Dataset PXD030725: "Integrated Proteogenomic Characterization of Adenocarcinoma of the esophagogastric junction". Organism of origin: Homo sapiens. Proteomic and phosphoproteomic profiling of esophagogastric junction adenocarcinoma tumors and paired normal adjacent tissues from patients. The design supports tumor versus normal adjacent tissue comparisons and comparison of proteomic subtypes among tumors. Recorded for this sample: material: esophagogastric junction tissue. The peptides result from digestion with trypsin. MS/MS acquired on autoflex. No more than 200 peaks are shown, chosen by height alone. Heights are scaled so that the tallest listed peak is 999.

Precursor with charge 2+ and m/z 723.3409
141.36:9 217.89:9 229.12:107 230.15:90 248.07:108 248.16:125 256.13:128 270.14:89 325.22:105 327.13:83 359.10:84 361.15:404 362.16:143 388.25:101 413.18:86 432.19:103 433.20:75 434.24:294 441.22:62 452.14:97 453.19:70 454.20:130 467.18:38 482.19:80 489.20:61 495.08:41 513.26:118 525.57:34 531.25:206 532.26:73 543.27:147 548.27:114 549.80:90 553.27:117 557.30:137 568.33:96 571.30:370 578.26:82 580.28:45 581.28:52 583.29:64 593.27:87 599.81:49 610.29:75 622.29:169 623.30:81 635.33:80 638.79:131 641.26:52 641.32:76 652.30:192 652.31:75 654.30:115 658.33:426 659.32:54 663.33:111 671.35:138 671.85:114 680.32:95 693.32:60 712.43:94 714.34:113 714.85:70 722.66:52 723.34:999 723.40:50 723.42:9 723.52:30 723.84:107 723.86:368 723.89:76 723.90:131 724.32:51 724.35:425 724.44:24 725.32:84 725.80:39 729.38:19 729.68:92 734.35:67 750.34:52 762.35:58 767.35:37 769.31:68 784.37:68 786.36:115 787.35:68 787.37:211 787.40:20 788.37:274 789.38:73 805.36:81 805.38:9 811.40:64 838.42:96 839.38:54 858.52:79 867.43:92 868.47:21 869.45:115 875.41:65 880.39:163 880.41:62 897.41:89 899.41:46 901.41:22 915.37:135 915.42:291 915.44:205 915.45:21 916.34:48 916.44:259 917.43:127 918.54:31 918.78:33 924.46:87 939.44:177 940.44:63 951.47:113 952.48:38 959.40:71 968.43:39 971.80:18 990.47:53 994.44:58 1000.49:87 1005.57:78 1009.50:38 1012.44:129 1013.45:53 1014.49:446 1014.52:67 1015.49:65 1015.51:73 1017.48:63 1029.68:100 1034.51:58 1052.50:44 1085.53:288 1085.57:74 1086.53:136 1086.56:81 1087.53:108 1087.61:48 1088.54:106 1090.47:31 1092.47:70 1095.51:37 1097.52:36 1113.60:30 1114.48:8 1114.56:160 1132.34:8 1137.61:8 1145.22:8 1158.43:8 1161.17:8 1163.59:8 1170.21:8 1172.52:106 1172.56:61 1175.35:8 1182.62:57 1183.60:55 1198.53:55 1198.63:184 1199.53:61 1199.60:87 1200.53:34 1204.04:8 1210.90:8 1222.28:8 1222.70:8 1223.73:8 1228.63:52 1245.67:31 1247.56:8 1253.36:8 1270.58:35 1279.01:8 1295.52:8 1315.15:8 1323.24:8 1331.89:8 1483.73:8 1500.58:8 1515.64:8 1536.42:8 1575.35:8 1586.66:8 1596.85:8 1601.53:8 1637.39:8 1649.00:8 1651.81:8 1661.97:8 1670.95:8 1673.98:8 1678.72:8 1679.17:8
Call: SC(+57.02)LAVQESHWTK (near certain)
Monoisotopic mass: 1444.6769 Da
Error: -6.7 ppm
Explained intensity: 37%
Bond coverage: 9 of 11
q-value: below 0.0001
Protein match: Calpain-6 (CAPN6, Q9Y6Q1)
Position in protein: 88-99
Species: Homo sapiens
Neutral mass: 1444.667 Da
Specificity: one end was not made by the enzyme
Order not fixed by the main ion series: S1-C2, T11-K12
Assignments: 248.16 y2 | 434.24 y3 | 571.30 y4 | 658.33 y5 | 787.37 y6 | 915.44 y7 | 1014.49 y8 | 1085.53 y9 | 543.27 y9++ | 1198.63 y10 | 599.81 y10++ | 248.07 b2 | 361.15 b3 | 432.19 b4 | 531.25 b5 | 659.32 b6 | 788.37 b7 | 1012.44 b9 | 1198.53 b10 | 230.15 y2-H2O | 897.41 y7-H2O | 641.32 b6-H2O | 994.44 b9-H2O | 714.34 prec-H2O++ | 723.34 prec++ | 532.26 b5 isotope | 714.85 prec-H2O++ isotope | 789.38 b7 isotope | 1013.45 b9 isotope | 1015.49 y8 isotope | 1086.53 y9 isotope | 1087.53 y9 2nd isotope | 1088.54 y9 3rd isotope | 1199.53 b10 isotope | 1200.53 b10 2nd isotope